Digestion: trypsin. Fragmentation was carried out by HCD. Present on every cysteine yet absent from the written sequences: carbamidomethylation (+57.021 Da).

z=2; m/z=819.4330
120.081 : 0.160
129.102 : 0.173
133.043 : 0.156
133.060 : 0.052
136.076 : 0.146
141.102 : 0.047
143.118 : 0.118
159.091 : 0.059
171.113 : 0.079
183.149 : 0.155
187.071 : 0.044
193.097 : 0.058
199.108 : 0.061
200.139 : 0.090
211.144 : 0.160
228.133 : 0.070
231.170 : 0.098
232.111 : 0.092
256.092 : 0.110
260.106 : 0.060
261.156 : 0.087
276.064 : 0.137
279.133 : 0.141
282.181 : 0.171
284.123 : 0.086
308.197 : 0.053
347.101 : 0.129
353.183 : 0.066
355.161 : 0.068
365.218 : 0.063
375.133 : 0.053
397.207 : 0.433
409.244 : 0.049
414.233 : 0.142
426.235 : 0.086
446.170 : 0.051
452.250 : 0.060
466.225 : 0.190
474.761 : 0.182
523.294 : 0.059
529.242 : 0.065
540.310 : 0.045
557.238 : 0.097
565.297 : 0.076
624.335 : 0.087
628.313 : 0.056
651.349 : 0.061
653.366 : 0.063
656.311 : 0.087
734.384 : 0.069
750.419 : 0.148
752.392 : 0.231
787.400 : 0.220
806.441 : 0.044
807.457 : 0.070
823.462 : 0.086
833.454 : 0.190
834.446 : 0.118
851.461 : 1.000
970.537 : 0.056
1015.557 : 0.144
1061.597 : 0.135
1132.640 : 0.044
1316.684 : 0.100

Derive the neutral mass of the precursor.
First m/z − 1.00728, then × 2: 1636.851 Da.

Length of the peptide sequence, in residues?
Length: 16 residues.

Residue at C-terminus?
The residue is leucine or isoleucine (L/I).

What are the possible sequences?
TPPLGSAQVPLADCVL
Confidence: very high

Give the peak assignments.
231.170 y_2
787.400 y_7
199.108 b_2
409.244 b_4
624.335 b_7
752.392 b_8
851.461 b_9
1061.597 b_11
1132.640 b_12
734.384 b_8-H2O
833.454 b_9-H2O
171.113 a_2
823.462 a_9
282.181 PLA internal
308.197 PPL internal
347.101 ADC internal
365.218 PPLG internal
375.133 DCV internal
397.207 PLAD internal
426.235 PLGSA internal
446.170 ADCV internal
452.250 PPLGS internal
557.238 PLADC internal
656.311 PLADCV internal
133.043 C(cam) immonium

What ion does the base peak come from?
m/z 851.461 is due to b_9, that is, the first 9 residues (TPPLGSAQV), charge 1+.

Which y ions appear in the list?
y2 and y7.

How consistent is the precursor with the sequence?
Theoretical m/z 819.4320; mass error +1.2 ppm.